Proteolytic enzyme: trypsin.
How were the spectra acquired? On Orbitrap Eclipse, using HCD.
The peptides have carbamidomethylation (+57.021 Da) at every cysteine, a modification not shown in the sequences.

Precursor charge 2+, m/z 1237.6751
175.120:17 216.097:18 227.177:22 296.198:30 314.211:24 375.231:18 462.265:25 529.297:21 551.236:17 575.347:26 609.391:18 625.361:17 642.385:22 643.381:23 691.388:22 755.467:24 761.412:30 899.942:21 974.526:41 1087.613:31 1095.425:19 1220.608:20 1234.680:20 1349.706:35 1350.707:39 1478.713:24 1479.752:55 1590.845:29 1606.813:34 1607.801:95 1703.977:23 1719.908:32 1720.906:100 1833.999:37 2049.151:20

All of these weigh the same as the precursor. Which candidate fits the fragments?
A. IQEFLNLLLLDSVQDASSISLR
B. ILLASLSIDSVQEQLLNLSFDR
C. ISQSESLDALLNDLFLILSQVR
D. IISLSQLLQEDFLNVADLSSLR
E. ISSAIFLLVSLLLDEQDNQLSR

D, namely IISLSQLLQEDFLNVADLSSLR. Matched fragment ions of the b and y series: 3 for A, 2 for B, 1 for C, 15 for D and 2 for E.

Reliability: 99%
Annotated peaks: y1 (175.12) | int SQ (216.10) | b2 (227.18) | b3-H2O (296.20) | b3 (314.21) | y3 (375.23) | y4 (462.27) | y5 (575.35) | b6-NH3 (625.36) | b6 (642.39) | b7 (755.47) | y7 (761.41) | y9 (974.53) | y10 (1087.61) | y11 (1234.68) | y12 (1349.71) | y12 13C (1350.71) | y14 (1606.81) | y15 (1719.91)